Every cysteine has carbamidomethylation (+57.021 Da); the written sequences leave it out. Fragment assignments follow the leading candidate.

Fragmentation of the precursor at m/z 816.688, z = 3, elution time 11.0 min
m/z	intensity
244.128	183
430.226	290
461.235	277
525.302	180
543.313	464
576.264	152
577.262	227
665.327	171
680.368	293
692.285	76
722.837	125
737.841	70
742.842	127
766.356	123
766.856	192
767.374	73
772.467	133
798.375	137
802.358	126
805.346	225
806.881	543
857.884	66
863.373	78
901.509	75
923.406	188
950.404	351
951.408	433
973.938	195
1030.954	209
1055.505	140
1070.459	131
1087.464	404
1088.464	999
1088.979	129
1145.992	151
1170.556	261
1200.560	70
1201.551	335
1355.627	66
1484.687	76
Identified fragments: 577.262 = y_5; 692.285 = y_6 +D; 737.841 = y_13 2+; 802.358 = y_14 2+ +E; 923.406 = y_16 2+ +NQ; 973.938 = y_17 2+ +T; 1030.954 = y_18 2+ +N; 1088.464 = y_19 2+ +D; 857.884 = y_15-NH3 2+
Candidates, best first:
1. SANDNTNQESTTDKHLDDNNSK - 0.90
Modifications: none | Monoisotopic mass: 2447.0433 Da | Explained intensity: 25% | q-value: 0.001 | Taxon: Nasonia vitripennis | Observed mass: 2447.042 Da | Order taken from the database: S1-N3, N7-Q8, S10-L16, D18-K22
Probable co-eluting peptide: VSDKIHSTADDANEK [z=2] - 430.226 = b_4; 461.235 = y_4; 543.313 = b_5; 576.264 = y_5; 680.368 = b_6; 863.373 = y_8; 950.404 = y_9; 1087.464 = y_10

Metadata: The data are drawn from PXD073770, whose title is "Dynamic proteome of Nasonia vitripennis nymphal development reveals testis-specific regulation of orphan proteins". The sample derives from Nasonia vitripennis. Cleaved with trypsin. These spectra were measured on Q Exactive HF.